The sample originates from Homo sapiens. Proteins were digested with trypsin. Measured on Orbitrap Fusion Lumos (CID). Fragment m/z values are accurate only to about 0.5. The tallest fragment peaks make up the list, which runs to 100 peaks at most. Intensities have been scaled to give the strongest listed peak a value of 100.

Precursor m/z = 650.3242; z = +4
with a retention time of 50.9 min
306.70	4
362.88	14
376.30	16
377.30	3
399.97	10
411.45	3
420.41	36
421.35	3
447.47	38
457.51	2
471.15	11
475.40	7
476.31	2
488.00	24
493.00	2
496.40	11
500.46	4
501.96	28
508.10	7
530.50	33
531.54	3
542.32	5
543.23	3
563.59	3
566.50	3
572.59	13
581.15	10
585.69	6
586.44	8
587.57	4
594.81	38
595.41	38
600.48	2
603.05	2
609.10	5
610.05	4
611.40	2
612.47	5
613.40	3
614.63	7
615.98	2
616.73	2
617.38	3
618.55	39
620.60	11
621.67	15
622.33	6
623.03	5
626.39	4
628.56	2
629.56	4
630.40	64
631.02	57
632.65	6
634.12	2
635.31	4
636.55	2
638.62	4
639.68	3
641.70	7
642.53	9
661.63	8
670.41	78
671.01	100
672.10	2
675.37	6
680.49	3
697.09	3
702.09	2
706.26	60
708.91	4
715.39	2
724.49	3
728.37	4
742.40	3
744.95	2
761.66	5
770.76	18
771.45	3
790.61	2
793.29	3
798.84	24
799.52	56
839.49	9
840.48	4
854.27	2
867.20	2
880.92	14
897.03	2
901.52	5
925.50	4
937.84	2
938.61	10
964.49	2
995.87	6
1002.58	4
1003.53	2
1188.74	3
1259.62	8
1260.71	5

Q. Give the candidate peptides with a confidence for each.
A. [+229.1629]-EHLDDYGEAPVETDGEHVK[+229.1629]
Match confidence: 99%
Not ruled out: none found

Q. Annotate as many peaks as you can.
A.
m/z 670.41: y10++
m/z 630.40: b9++
m/z 706.26: y11++
m/z 594.81: b8++
m/z 447.47: y10+++
m/z 420.41: b5++
m/z 530.50: b7++
m/z 501.96: b6++
m/z 798.84: y13++ or y5
m/z 770.76: y12++
m/z 376.30: y1
m/z 621.67: b9-H2O++ or y9++
m/z 362.88: b4++
m/z 880.92: y14++
m/z 572.59: y8++
m/z 496.40: b2
m/z 471.15: y11+++
m/z 399.97: y5++
m/z 839.49: b5
m/z 661.63: y10-H2O++
m/z 1259.62: b9
m/z 475.40: y2
m/z 1260.71: b9 isotope
m/z 612.47: y3
m/z 1002.58: b6
m/z 840.48: b5 isotope
m/z 1188.74: b8
m/z 613.40: y3 isotope
m/z 377.30: y1 isotope
m/z 1003.53: b6 isotope
m/z 476.31: y2 isotope

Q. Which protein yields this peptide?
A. Ski-like protein (SKIL, P12757), residues 52 to 70.